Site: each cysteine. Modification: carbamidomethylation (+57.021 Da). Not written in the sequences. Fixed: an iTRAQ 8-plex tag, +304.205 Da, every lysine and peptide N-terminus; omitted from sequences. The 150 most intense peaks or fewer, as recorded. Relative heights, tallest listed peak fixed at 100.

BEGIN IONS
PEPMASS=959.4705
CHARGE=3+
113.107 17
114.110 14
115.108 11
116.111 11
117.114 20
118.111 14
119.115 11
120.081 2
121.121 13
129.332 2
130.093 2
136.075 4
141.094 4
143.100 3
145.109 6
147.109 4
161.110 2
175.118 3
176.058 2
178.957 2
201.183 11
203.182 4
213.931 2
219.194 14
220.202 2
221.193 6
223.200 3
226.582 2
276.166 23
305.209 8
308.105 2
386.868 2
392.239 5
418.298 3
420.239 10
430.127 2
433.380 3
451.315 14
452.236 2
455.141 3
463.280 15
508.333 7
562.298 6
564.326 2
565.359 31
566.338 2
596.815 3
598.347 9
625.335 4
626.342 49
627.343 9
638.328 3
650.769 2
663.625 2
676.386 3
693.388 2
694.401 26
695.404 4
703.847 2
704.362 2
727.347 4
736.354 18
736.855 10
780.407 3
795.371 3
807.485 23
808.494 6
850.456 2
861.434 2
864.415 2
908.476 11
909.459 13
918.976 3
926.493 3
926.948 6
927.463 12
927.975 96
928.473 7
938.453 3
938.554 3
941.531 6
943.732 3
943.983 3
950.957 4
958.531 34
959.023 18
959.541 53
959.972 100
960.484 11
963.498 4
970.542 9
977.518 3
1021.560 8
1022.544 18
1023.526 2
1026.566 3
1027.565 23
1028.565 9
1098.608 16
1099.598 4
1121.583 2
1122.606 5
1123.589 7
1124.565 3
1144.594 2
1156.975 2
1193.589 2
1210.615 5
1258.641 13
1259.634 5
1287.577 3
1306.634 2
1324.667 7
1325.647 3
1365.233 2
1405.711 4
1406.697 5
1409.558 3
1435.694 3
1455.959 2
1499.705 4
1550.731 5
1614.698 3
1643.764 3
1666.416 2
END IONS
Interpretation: SAYPGQ[+0.9840]ITSNM[+15.9949]FCAGYLEGGK
Assignment confidence: 95%
PTMs: deamidation on Q6 and oxidation on M11
Chemical formula: C112[13C]14H194N30[15N]2O40S2
Calculated monoisotopic mass: 2875.3982 Da
Backbone bonds with an ion: 19 of 20
Neutral mass: 2875.390 Da
Order not fixed by the main ion series: P4-G5
Annotation: 113.107: reporter, 114.110: reporter, 115.108: reporter, 116.111: reporter, 117.114: reporter, 118.111: reporter, 119.115: reporter, 121.121: reporter, 136.075: imm Y, 305.209: cleaved tag, 308.105: internal-FC, 392.239: b1+, 451.315: y1+, 455.141: internal-M[+15.9949]FC, 463.280: b2+, 508.333: y2+, 565.359: y3+, 598.347: a3+, 626.342: b3+, 627.343: b3+ M+1, 676.386: y4-H2O+, 694.401: y4+, 695.404: y4+ M+1, 780.407: b5+, 807.485: y5+, 808.494: y5+ M+1, 909.459: b6+, 970.542: y6+, 1022.544: b7+, 1027.565: y7+, 1028.565: y7+ M+1, 1098.608: y8+, 1123.589: b8+, 1193.589: b9-NH3+, 1210.615: b9+, 1258.641: y9+, 1259.634: y9+ M+1, 1306.634: b10-H2O+, 1324.667: b10+, 1405.711: y10+

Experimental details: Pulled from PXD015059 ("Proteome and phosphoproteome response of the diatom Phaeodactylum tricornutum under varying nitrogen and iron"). This sample is of Phaeodactylum tricornutum origin. Recorded for this sample: material: cells. The enzyme used for digestion was trypsin. Spectra from LTQ Orbitrap Velos.